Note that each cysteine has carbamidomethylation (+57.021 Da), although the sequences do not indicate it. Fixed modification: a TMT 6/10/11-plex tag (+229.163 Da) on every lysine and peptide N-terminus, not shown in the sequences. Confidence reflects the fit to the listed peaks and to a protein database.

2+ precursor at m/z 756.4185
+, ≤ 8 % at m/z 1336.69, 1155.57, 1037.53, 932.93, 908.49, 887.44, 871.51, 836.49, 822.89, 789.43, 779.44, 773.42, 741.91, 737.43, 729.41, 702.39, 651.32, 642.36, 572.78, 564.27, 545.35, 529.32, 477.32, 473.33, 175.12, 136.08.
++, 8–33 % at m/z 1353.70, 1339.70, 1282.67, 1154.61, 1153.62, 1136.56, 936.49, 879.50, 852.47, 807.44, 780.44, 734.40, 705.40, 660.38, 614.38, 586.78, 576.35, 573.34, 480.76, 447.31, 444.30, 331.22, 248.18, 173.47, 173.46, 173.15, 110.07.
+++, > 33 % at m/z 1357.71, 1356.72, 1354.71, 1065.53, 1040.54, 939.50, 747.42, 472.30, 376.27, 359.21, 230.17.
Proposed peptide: ELTSFEEAK
Reliability: firm
Other candidates: none close
PTMs: only the fixed ones
Formula: C62[13C]8H112N12[15N]2O22
Precursor mass error: -4.0 ppm
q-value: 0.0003
Protein match: Pyrimidine-specific carbamoyl phosphate synthase-aspartate carbamoyl transferase (CTHT_0032600, G0S583)
Species: Chaetomium thermophilum
Neutral mass: 1510.822 Da
Residues the ladder does not order: none
Fragment assignments: intact tag (230.17); a1 (331.22); b1 (359.21); y1 (376.27); a2 (444.30); y2 (447.31); b2 (472.30); a3 (545.35); b3 (573.34); y3 (576.35); b4-H2O (642.36); b4 (660.38); y4 (705.40); parent-H2O 2+ (747.42); b5-H2O (789.43); b5 (807.44); y5 (852.47); a6 (908.49); b6 (936.49); y6 (939.50); a7 (1037.53); y7 (1040.54); b7 (1065.53); b8 (1136.56); y8 (1153.62)

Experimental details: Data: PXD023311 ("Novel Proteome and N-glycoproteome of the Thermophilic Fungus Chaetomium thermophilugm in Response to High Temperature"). The sample was prepared from Thermochaetoides thermophila. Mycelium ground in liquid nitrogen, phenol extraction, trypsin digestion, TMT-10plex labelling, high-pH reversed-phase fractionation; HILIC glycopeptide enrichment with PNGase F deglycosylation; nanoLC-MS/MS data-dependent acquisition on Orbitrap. Sample details: strain: CGMCC 3.17990; material: mycelium; medium: CCM medium; time: 3 days growth; temperature: 30, 50 and 55 °C mixed in one TMT set; fraction: 7. The sample was digested using trypsin. Peptides were fragmented with HCD and the spectra were recorded on Q Exactive Plus.